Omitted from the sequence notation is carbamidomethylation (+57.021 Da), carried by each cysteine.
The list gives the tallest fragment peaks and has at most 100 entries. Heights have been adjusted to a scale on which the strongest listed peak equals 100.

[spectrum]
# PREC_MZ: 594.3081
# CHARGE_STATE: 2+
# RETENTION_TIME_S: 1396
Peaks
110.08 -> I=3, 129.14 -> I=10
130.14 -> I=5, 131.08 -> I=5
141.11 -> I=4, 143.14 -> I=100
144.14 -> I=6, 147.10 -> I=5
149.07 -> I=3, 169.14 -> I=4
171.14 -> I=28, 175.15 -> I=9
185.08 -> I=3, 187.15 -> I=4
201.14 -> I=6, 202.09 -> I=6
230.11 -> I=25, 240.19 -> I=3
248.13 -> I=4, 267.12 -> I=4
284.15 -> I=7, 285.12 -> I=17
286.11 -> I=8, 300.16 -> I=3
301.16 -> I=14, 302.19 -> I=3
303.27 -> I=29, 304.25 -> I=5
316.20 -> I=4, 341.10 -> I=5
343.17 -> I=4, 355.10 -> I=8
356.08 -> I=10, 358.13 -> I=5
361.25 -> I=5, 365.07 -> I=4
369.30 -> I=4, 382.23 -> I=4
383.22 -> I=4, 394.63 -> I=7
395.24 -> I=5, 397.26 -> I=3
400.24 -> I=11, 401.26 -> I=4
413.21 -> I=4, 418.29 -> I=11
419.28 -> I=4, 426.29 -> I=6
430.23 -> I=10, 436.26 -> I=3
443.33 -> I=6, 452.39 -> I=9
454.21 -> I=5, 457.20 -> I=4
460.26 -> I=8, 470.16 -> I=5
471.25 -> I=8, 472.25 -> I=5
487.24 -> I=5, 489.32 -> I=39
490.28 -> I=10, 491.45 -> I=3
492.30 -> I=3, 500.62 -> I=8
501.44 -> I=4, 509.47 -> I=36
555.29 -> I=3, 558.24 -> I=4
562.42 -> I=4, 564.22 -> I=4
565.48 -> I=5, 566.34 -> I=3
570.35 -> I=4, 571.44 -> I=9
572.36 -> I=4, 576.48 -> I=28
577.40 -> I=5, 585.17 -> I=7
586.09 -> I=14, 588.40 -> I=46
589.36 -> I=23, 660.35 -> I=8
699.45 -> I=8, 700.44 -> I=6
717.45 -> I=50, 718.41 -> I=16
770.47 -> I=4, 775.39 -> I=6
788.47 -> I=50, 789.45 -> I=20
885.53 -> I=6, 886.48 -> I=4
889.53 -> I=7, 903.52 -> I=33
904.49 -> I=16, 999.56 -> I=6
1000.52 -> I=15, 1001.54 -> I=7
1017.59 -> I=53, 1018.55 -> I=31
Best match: GINDAEVADRK [near certain, 99%]
Mods: none | Elemental formula: C48H82N16O19 | Monoisotopic mass: 1186.5942 Da | Backbone bonds with an ion: 9 of 10 | Protein match: Uncharacterized protein (Tb10.70.3940, Q38BP8)
What each peak is: 129.14 y1-H2O, 143.14 a2, 147.10 y1, 171.14 b2, 267.12 b3-H2O, 285.12 b3, 303.27 y2, 382.23 b4-H2O, 400.24 b4, 418.29 y3, 419.28 y3 isotope, 452.39 y8²⁺, 454.21 b5-NH3, 471.25 b5, 489.32 y4, 490.28 y4 isotope, 509.47 y9²⁺, 570.35 y5-H2O, 571.44 y5-NH3, 588.40 y5, 589.36 y5 isotope, 699.45 b7 or y6-H2O, 717.45 y6, 718.41 y6 isotope, 788.47 y7, 789.45 y7 isotope, 903.52 y8, 904.49 y8 isotope, 999.56 y9-H2O, 1000.52 y9-NH3, 1001.54 y9-NH3 isotope, 1017.59 y9, 1018.55 y9 isotope

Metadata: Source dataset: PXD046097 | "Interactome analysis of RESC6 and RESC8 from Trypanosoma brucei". Species of origin: Trypanosoma brucei. Sample conditions: strain: procyclic form 29-13; material: mitochondrial extract; extract: streptavidin pulldown of biotinylated proteins; genotype: RESC6-TurboID, RESC14 RNAi. Digestion enzyme: trypsin. For these measurements the instrument was Orbitrap Fusion Lumos and fragmentation was done by HCD. The fragment scans are low resolution (about ±0.5 m/z).